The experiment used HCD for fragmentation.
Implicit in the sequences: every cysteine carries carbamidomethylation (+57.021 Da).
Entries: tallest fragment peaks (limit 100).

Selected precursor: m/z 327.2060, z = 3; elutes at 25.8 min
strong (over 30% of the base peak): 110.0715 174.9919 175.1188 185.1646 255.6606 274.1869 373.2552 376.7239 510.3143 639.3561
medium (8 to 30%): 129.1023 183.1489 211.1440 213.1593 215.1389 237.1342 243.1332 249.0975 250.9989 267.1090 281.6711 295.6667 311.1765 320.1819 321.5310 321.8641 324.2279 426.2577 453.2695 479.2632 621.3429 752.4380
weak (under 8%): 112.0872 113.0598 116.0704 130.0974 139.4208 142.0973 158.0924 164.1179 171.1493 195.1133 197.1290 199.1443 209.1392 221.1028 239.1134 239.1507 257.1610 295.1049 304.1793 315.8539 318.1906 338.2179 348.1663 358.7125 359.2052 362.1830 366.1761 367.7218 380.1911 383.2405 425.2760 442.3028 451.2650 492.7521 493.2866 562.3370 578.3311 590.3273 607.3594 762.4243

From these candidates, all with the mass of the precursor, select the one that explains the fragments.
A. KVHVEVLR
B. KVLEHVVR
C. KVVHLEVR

The answer is B.

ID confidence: 99%
Explained peaks:
mz,ion
373.2552,y3
510.3143,y4
255.6606,y4++
639.3561,y5
274.1869,y2
110.0715,immonium H
185.1646,internal VL-CO
175.1188,y1
376.7239,y6++
311.1765,y5-H2O++
426.2577,y7++
213.1593,internal VL
215.1389,internal LE-CO
453.2695,b4-NH3
249.0975,internal EH-H2O
752.4380,y6
321.8641,p-NH3+++ 13C
211.1440,b2-NH3
237.1342,internal HV
295.6667,b5-NH3++
321.5310,p-NH3+++
267.1090,internal EH
243.1332,internal LE
320.1819,y5++
621.3429,y5-H2O
324.2279,b3-NH3
479.2632,internal VLEH
257.1610,y2-NH3
348.1663,internal EHV-H2O
590.3273,b5-NH3
209.1392,internal HV-CO
171.1493,internal VV-CO
366.1761,internal EHV
158.0924,y1-NH3
380.1911,internal LEH
607.3594,b5
199.1443,internal VV
493.2866,y4-NH3
362.1830,internal LEH-H2O
367.7218,y6-H2O++
239.1134,internal EH-CO
304.1793,b5++
112.0872,immonium R-NH3